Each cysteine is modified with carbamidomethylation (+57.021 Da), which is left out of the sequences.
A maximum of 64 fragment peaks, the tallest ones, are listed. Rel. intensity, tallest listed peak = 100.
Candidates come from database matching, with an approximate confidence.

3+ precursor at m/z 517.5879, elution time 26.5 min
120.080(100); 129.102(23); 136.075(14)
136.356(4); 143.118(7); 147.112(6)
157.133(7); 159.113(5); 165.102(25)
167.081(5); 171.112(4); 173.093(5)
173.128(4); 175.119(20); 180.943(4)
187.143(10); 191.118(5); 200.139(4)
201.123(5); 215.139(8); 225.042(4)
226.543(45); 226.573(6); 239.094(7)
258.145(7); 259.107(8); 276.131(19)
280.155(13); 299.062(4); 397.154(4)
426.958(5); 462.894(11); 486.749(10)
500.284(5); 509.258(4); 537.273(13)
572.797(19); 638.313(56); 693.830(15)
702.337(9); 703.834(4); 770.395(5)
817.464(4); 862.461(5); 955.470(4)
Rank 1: FQMATGQLDNNRR
Assignment confidence: confident
Other contenders: none found
Modified residues: none
Formula: C63H103N23O21S
Monoisotopic mass: 1549.7420 Da
Matched intensity: 54%
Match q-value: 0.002
Order not shown by the fragments: G6-D9, N10-R12
Peak labels: 120.080: imm F, 173.093: internal AT, 175.119: y(1), 259.107: b(2)-NH3, 276.131: b(2), 280.155: y(4) 2+, 486.749: y(8) 2+, 537.273: y(9) 2+, 572.797: y(10) 2+, 638.313: y(11) 2+, 693.830: y(12)-NH3 2+, 702.337: y(12) 2+, 770.395: y(6)-NH3, 955.470: y(8)-NH3

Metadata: Conditions of this sample: material: tomb wall material. enzyme=trypsin. Instrument used: Orbitrap Exploris 480. Fragmentation used: HCD.